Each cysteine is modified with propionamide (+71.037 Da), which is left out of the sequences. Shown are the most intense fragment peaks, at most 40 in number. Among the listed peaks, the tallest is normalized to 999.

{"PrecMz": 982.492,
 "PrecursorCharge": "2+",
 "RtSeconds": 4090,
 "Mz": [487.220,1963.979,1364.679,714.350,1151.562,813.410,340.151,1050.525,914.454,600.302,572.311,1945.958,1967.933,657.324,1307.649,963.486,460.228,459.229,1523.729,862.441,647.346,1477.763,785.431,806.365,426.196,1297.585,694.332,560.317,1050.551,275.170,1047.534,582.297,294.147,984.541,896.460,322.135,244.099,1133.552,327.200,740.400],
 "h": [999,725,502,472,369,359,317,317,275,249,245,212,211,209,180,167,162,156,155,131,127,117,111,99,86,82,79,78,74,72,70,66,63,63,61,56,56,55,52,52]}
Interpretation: KNEDLGQEEIVQLCM(ox)K
Assignment confidence: high, 90%
PTMs: oxidation on M15
Molecular formula: C81H138N22O30S2
Share of listed intensity explained: 37%
Bond coverage: 5 of 15
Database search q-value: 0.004
Protein: Glutamine and serine-rich protein 1 (QSER1, Q2KHR3)
Position in protein: 1696-1711
Residues the ladder does not order: K1-D4, Q7-E8, E9-C14, M15-K16
Interpreted peaks: 294.147: y2, 487.220: b4, 572.311: a5, 582.297: b5-H2O, 600.302: b5, 657.324: b6, 1050.525: y8, 1307.649: y10, 1364.679: y11, 1477.763: y12

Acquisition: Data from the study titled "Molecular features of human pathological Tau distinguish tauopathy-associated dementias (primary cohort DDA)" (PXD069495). Material from Homo sapiens was analysed. Conditions of this sample: material: cerebral cortex; clinical group: Alzheimer disease; extract: sarkosyl-insoluble fraction. The enzyme used for digestion was trypsin. These spectra were measured on timsTOF Pro.